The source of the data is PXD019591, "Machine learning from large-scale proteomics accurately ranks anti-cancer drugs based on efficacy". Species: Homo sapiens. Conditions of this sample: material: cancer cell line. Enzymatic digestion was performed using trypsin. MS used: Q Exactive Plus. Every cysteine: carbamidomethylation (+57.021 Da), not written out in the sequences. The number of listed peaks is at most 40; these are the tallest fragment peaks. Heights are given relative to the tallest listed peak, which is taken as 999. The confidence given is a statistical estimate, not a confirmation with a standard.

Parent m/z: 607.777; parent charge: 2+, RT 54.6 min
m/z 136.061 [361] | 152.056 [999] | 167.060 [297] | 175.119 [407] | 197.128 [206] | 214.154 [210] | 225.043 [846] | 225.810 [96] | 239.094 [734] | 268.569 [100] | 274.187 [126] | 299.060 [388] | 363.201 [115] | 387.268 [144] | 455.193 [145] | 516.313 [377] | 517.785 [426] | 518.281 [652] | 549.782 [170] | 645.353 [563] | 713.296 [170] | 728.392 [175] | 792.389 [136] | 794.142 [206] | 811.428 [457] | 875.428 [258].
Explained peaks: 175.119 (y1), 274.187 (y2), 387.268 (y3), 516.313 (y4), 645.353 (y5), 792.389 (y6), 728.392 (y6-CH4SO), 875.428 (y7-H3PO4), 214.154 (a2)
Match: QIT[Phospho]M[Oxidation]EELVR (near certain, 99%)
Modified residues: phosphorylation on T3 and oxidation on M4 | Molecular formula: C47H84N13O20PS | Share of listed intensity explained: 27% | Bonds covered: 6 of 8 | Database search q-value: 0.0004 | Protein: Plectin (PLEC, Q15149) | Protein positions: 4028-4036 | Protein's organism: Homo sapiens | Precursor neutral mass: 1213.539 Da